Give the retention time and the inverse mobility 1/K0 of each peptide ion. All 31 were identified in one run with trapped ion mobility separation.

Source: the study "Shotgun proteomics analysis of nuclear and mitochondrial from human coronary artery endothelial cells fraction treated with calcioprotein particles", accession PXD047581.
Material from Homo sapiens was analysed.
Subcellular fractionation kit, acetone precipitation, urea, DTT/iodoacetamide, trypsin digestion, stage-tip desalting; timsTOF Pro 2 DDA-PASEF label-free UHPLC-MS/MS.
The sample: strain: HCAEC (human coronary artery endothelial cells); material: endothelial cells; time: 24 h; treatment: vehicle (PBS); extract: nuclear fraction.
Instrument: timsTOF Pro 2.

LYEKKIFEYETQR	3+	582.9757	18.3	0.863
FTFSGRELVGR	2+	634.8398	24.2	0.983
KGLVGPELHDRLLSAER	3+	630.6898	21.2	0.922
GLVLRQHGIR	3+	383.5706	10.2	0.734
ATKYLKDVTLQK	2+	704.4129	13.1	1.019
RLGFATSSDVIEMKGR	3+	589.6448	23.0	0.871
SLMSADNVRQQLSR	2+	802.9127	21.4	1.078
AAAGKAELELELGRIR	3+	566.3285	25.5	0.873
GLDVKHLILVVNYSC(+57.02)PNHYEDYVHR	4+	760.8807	39.4	0.959
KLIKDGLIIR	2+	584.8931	18.0	0.938
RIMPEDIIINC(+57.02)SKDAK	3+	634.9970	25.1	0.927
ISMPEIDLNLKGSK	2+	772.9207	35.8	1.065
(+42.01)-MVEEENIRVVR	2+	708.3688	28.7	1.006
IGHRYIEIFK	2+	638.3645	18.7	0.988
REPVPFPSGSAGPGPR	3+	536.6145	19.4	0.723
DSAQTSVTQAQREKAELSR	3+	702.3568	12.7	0.951
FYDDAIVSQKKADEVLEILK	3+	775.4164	42.1	1.022
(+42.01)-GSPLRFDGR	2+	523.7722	22.3	0.863
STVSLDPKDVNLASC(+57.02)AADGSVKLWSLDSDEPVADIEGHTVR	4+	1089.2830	45.7	1.196
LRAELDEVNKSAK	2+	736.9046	11.0	1.011
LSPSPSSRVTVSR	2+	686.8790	11.4	0.969
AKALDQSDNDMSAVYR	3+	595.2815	16.7	0.849
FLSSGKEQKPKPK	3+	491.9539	7.3	0.876
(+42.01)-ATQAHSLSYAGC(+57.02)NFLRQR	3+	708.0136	28.3	0.976
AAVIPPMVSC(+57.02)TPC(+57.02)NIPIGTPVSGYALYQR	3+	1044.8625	48.8	1.048
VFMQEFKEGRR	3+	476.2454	13.3	0.766
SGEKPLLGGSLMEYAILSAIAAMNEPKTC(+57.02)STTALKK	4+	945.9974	51.9	1.154
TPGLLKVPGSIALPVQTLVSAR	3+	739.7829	48.3	0.922
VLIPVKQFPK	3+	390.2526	25.2	0.776
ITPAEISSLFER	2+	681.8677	44.5	0.994
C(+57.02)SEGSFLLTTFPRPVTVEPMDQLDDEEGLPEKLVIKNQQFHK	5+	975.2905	47.0	1.101